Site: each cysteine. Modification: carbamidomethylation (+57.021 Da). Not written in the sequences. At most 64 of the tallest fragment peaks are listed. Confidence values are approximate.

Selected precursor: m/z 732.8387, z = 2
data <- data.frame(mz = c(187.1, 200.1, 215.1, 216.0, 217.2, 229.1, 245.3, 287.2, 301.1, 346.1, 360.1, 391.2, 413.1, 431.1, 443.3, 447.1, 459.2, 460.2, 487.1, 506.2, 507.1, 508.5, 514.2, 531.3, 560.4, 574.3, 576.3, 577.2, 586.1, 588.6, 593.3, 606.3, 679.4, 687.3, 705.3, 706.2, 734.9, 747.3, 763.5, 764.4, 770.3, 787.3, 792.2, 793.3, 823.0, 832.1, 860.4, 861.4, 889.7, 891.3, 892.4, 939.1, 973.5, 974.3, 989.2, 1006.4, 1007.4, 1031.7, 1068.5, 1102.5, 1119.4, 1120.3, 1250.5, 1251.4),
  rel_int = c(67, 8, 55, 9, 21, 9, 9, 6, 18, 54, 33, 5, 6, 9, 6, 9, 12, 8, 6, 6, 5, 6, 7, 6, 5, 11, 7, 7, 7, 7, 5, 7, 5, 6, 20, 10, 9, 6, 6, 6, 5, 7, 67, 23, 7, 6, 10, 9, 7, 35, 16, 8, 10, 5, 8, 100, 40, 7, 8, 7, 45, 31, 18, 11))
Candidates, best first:
1. DVMLDVSEENWK	99%
Formula: C63H97N15O23S | Monoisotopic mass: 1463.6602 Da | Intensity explained: 66% | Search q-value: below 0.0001 | Source protein: Uncharacterized protein (HMPREF0389_01345, D6GTA7) | Taxon: Filifactor alocis | Observed mass: 1463.663 Da | Residues the ladder does not order: D1-V2, N10-K12
Peaks accounted for:
187.1  a2
215.1  b2
346.1  b3
431.1  a4
447.1  y3
459.2  b4
560.4  y9(2+)
574.3  b5
576.3  y4
687.3  y5-H2O
705.3  y5
706.2  y5 iso1
792.2  y6
793.3  y6 iso1
891.3  y7
892.4  y7 iso1
1006.4  y8
1007.4  y8 iso1
1102.5  y9-NH3
1119.4  y9
1120.3  y9 iso1
1250.5  y10
1251.4  y10 iso1

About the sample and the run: The sample analysed here came from Filifactor alocis. Sample conditions: material: cells; medium: fastidious anaerobe agar; time: 3 days; extract: tryptic digest (PreOmics iST). The digest was prepared with trypsin. Mass spectrometer: Orbitrap Fusion. Fragmentation method: HCD. Fragment tolerance: 0.5 m/z.